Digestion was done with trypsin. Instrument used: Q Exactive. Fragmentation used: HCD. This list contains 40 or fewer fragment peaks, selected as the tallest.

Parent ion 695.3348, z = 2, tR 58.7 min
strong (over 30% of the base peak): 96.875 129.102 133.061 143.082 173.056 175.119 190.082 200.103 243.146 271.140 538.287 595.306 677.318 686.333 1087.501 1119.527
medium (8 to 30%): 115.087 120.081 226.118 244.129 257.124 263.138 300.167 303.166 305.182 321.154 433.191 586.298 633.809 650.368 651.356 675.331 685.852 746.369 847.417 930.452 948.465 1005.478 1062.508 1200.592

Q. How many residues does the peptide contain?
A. The peptide is 16 residues long.

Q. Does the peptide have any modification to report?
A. No modification to report.

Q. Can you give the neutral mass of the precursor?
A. 1388.655 Da, calculated as (m/z − 1.00728) × 2.

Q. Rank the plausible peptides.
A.
1. AAGAGGGTTAKDELGN | 99%

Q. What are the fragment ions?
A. 200.103 (b3); 1119.527 (y12); 190.082 (y2); 133.061 (y1); 243.146 (a4); 173.056 (y2-NH3); 271.140 (b4); 686.333 (parent-H2O++); 143.082 (b2); 1087.501 (b13); 847.417 (y8); 1062.508 (y11); 1200.592 (b14); 675.331 (y6); 1005.478 (y10); 948.465 (y9); 244.129 (internal-KD); 303.166 (y3); 930.452 (y9-H2O); 257.124 (internal-AGAG); 115.087 (a2); 746.369 (y7)